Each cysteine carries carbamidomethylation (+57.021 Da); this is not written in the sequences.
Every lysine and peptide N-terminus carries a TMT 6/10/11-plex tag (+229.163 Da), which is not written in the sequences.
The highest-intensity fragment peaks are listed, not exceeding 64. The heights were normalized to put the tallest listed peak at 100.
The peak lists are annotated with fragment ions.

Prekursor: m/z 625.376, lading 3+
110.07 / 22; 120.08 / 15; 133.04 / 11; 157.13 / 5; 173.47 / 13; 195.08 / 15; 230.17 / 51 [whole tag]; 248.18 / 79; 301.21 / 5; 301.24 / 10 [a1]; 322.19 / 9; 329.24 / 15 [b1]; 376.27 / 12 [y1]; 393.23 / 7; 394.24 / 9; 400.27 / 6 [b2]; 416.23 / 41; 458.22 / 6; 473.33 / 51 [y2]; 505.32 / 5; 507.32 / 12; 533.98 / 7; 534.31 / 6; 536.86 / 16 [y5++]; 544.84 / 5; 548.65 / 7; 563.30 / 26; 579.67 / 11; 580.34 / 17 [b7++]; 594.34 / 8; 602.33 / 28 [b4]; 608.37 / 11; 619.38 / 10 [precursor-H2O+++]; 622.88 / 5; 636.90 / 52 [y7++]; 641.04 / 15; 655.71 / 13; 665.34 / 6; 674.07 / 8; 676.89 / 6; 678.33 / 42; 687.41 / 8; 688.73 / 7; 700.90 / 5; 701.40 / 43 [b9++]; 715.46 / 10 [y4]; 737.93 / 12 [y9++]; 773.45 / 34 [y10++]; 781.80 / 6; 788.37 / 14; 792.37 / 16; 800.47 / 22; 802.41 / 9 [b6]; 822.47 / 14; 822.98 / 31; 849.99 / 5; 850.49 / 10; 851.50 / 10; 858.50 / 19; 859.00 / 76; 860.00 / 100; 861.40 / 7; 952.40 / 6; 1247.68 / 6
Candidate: VASDAEKLEPK - 0.99
Modifications: only the fixed ones
Formula: C75[13C]12H147N16[15N]3O25
Cleavages seen: 7 of 10
Source protein: Cullin-1 (CTHT_0039150, G0S3W8)
Residues: 348-358
Organism: Chaetomium thermophilum
Neutral mass: 1873.106 Da

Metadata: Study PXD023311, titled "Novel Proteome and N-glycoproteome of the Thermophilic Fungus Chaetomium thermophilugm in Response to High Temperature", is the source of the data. The sample material stems from Thermochaetoides thermophila. Recorded for this sample: strain: CGMCC 3.17990; material: mycelium; medium: CCM medium; time: 3 days growth; temperature: 30, 50 and 55 °C mixed in one TMT set; fraction: 13. The proteins underwent trypsin digestion. MS/MS on Q Exactive Plus, fragmentation by HCD.